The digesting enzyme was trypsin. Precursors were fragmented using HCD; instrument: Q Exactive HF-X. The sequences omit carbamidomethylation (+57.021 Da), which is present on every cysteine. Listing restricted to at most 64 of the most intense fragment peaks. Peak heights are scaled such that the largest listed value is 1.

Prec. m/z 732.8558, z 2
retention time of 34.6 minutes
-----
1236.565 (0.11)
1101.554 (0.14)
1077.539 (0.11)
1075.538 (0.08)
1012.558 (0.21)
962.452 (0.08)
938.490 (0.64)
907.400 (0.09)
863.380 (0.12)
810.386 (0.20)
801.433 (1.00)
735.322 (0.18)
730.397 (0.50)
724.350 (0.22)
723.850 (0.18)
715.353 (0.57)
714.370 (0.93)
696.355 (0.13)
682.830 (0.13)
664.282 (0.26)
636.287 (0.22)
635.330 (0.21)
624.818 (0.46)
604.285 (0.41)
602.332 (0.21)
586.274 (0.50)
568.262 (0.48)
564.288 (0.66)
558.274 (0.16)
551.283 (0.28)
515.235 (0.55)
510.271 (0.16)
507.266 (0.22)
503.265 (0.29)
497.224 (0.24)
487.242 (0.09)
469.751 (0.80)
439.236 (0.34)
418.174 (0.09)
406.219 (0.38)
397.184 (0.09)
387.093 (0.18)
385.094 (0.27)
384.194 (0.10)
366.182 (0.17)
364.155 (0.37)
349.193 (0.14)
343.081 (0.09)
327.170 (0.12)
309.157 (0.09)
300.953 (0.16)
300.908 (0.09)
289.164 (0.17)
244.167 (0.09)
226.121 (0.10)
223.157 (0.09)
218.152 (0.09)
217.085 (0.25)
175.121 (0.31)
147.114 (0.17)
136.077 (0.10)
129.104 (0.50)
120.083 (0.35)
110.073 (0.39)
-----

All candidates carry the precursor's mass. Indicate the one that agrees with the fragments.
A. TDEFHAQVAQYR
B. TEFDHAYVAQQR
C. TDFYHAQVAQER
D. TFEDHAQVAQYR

C, TDFYHAQVAQER. Totals of matched b and y ions: 3 for A, 1 for B, 16 for C and 1 for D.

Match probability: 99%
Ion assignments:
- immonium H, 110.07
- immonium F, 120.08
- immonium Y, 136.08
- y1, 175.12
- b2, 217.09
- b3, 364.16
- y8^2+, 469.75
- y4, 503.27
- y9^2+, 551.28
- y5, 602.33
- y10^2+, 624.82
- a5, 636.29
- b5, 664.28
- precursor-H2O^2+, 723.85
- precursor-NH3^2+, 724.35
- y6, 730.40
- b6, 735.32
- y7, 801.43
- b7, 863.38
- y8, 938.49
- b8, 962.45
- y9, 1101.55